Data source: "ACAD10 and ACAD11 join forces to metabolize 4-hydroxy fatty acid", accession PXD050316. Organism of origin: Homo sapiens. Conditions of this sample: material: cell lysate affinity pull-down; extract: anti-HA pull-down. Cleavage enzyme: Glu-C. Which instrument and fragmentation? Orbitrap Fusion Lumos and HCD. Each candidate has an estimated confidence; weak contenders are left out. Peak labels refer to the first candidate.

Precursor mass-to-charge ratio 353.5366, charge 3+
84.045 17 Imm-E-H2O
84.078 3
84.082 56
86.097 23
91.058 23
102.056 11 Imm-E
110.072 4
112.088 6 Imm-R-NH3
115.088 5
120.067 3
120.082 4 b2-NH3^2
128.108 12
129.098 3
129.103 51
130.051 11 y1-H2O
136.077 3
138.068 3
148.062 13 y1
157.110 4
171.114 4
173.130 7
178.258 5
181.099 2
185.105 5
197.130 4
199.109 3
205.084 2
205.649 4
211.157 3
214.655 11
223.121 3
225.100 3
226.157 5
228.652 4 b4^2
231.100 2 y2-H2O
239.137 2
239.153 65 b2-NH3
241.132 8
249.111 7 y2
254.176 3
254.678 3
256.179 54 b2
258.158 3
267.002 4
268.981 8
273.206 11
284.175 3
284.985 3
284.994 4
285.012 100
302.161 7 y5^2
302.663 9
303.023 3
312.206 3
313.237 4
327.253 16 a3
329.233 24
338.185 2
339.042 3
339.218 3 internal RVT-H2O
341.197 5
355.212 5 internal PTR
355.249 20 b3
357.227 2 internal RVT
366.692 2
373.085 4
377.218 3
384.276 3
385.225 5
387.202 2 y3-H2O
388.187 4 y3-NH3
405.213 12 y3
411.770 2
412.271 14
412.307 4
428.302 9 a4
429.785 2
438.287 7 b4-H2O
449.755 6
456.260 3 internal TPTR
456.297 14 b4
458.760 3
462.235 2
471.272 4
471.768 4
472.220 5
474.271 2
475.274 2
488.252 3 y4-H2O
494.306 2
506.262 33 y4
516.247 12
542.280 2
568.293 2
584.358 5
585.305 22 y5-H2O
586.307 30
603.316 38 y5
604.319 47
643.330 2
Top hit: VRVTPTRTE (prob. 0.99)
Modified residues: none
Calculated mass: 1057.5880 Da
Mass error: -0.0 ppm
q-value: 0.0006
Stretches of unproven order: V1-R2